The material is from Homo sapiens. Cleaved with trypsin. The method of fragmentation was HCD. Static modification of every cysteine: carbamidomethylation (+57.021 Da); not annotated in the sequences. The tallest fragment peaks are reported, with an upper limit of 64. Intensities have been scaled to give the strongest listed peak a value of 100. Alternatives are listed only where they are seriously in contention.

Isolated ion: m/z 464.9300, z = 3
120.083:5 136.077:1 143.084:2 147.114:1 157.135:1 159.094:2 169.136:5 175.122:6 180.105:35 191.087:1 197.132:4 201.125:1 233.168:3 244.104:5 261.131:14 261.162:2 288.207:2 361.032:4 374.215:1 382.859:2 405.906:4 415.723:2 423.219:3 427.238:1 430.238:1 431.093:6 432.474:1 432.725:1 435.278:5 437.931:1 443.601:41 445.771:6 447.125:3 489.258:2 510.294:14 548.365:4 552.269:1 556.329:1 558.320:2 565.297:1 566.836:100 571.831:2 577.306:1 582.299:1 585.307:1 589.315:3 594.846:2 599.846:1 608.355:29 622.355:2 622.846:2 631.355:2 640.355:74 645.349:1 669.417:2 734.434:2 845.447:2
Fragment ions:
* 566.836 = y9(2+)
* 640.355 = y10(2+)
* 443.601 = precursor-CH4SO(3+)
* 608.355 = y10-CH4SO(2+)
* 261.131 = b2
* 510.294 = y8(2+)
* 445.771 = y7(2+)
* 175.122 = y1
* 435.278 = y3
* 120.083 = imm. F
* 548.365 = y4
* 197.132 = b2-CH4SO
* 423.219 = b7(2+)
* 233.168 = int(LF-CO)
* 631.355 = y10-H2O(2+)
* 734.434 = y6
* 261.162 = int(LF)
* 558.320 = y9-NH3(2+)
* 288.207 = y2
* 427.238 = y10(3+)
* 374.215 = b3
Best match: IM(+15.99)IERGELFLR
Probability correct: 99%
Calculated monoisotopic mass: 1391.7595 Da; Intensity explained: 75%; Protein: Translation initiation factor eIF2B subunit alpha (EIF2B1, Q14232); Protein's organism: Homo sapiens; Order taken from the database: G6-E7